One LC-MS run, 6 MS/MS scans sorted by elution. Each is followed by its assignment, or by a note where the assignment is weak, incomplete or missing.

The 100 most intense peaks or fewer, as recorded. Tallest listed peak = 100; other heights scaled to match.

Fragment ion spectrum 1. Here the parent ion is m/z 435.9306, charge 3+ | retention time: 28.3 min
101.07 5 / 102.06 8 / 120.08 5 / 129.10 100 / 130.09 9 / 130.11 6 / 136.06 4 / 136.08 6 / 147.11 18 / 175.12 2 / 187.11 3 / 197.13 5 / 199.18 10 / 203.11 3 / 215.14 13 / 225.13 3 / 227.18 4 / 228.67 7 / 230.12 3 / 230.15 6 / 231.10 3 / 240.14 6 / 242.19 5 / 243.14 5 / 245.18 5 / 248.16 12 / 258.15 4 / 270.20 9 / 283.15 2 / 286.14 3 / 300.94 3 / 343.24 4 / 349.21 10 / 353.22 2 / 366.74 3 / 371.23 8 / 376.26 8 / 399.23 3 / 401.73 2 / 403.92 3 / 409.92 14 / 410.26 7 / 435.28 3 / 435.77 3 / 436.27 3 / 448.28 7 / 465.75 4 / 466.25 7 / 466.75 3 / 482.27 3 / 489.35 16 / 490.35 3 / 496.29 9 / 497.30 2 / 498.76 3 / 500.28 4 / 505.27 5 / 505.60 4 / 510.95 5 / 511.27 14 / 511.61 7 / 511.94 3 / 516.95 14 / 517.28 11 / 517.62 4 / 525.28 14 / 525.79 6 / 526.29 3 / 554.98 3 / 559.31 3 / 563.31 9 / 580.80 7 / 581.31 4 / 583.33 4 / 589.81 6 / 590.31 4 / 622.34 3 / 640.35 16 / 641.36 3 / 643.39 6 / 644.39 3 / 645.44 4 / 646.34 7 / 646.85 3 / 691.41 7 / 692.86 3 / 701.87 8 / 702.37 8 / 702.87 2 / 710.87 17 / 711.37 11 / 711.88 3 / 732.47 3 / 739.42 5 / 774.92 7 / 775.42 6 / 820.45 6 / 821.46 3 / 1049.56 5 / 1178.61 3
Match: unassigned

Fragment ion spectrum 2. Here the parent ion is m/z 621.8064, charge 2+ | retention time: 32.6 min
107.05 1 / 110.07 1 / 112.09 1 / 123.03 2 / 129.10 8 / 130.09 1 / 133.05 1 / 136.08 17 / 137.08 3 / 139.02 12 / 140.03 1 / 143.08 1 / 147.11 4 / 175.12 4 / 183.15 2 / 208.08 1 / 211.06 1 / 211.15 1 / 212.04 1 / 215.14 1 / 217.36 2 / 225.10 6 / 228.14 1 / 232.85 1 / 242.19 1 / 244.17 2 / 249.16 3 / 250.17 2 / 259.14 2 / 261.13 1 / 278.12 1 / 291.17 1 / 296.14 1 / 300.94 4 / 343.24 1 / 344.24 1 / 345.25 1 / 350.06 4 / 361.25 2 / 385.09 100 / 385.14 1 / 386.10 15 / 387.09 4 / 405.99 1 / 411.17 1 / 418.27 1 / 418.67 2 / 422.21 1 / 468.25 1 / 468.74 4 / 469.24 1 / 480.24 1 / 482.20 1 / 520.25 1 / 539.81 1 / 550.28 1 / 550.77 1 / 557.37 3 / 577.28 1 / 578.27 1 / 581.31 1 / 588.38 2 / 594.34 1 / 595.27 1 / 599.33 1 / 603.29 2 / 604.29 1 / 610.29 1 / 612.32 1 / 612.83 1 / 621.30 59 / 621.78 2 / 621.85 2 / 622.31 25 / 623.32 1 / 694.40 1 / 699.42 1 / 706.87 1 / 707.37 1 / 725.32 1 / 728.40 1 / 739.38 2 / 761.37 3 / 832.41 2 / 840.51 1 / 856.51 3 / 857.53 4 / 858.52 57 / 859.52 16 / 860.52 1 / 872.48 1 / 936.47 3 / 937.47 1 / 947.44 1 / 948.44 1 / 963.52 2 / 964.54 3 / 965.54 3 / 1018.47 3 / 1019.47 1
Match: no peptide assigned

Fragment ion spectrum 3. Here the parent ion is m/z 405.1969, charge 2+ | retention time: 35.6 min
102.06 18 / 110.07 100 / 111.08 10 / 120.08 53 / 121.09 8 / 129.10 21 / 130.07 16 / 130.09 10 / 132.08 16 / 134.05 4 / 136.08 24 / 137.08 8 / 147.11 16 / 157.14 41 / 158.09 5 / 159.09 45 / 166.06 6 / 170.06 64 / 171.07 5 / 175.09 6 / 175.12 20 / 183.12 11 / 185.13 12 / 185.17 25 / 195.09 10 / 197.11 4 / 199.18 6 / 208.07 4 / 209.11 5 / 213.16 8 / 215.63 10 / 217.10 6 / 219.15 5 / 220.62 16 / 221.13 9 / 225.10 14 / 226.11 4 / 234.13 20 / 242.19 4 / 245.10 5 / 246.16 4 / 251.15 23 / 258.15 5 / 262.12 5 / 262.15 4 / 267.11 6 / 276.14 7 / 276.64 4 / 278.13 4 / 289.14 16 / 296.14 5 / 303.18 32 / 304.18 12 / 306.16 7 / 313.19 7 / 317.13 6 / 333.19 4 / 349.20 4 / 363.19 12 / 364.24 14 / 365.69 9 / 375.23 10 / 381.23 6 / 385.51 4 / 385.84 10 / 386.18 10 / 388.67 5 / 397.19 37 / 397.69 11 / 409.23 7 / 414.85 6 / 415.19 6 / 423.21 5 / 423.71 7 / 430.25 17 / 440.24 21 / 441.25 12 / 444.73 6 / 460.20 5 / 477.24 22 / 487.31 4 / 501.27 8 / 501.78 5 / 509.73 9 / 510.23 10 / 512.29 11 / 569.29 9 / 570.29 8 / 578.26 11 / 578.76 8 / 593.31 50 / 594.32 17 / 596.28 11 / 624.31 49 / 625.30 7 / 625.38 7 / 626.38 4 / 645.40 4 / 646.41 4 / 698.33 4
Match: no reliable match

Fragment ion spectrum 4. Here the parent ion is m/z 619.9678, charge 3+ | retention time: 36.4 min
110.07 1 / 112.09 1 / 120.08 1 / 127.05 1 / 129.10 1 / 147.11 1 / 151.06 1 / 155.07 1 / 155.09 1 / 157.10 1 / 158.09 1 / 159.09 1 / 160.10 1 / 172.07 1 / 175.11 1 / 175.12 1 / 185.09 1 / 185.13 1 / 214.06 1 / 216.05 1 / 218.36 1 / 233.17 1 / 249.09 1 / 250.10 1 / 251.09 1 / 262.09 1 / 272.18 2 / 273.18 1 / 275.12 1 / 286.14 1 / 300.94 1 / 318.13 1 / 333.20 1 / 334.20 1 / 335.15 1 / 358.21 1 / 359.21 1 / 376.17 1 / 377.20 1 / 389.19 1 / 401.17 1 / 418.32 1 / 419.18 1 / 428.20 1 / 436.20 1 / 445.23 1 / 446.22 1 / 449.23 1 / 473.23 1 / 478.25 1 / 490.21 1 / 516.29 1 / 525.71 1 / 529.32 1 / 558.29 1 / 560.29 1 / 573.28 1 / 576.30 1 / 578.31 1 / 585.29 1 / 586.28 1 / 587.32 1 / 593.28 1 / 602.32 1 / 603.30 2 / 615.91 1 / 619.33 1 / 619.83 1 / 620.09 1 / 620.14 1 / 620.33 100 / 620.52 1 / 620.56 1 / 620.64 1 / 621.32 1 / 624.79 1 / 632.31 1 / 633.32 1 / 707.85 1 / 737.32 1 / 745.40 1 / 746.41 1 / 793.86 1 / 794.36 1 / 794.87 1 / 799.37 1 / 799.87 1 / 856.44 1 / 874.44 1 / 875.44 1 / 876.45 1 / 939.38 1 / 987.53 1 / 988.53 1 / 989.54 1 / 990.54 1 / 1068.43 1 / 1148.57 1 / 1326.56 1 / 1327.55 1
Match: unidentified

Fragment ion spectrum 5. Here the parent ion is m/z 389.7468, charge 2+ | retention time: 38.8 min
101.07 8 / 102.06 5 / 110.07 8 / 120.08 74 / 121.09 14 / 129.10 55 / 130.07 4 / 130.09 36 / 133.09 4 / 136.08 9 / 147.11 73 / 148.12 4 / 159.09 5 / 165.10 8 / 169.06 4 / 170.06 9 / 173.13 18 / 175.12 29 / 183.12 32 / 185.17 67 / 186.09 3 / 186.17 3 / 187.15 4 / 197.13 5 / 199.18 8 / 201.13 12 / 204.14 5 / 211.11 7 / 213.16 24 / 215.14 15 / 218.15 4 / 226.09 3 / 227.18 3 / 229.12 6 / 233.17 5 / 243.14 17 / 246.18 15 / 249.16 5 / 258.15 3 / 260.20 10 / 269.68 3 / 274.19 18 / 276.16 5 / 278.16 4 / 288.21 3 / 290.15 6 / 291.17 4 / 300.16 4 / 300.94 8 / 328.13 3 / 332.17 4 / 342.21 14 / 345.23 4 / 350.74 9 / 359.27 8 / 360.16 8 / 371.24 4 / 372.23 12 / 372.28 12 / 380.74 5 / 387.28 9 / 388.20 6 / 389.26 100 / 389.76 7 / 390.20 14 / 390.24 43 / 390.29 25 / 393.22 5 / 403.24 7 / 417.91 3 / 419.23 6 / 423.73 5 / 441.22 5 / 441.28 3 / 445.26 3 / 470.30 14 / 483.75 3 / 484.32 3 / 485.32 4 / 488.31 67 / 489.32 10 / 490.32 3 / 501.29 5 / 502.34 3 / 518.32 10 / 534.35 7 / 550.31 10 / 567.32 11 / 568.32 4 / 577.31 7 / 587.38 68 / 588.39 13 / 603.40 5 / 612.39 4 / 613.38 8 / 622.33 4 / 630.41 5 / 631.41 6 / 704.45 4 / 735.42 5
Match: none found

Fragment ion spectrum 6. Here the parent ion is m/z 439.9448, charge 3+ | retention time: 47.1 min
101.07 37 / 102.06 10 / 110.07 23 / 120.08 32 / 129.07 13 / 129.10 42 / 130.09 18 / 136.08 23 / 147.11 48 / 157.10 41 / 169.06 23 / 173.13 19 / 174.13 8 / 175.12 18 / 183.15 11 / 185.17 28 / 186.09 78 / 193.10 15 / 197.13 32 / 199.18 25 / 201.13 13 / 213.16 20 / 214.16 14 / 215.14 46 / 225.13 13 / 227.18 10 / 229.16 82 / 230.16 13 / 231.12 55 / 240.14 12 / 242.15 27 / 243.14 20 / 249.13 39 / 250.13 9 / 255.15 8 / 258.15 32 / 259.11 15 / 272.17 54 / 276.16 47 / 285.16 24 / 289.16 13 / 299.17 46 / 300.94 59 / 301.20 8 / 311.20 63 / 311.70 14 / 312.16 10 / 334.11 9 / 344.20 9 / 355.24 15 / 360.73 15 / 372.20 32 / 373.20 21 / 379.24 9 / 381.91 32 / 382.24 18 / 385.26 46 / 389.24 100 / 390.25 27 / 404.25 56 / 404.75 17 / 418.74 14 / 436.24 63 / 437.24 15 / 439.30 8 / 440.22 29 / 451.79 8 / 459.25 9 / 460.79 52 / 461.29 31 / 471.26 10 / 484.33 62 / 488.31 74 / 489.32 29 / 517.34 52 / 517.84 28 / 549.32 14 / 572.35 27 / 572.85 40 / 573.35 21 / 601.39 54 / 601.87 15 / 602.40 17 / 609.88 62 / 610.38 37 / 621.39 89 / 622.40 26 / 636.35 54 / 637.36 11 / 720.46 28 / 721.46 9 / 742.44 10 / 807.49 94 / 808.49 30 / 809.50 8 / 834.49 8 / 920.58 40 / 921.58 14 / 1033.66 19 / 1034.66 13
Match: unknown

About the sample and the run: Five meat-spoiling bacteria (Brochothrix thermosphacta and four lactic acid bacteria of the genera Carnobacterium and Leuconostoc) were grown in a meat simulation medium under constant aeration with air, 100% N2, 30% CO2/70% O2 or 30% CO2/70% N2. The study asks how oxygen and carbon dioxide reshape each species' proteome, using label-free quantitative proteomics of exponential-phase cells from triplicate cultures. Experimental condition: material: bacterial cells; medium: meat simulation medium; time: exponential growth phase. The digest was prepared with trypsin. Fragmentation was carried out by HCD, with Q Exactive HF-X as the instrument.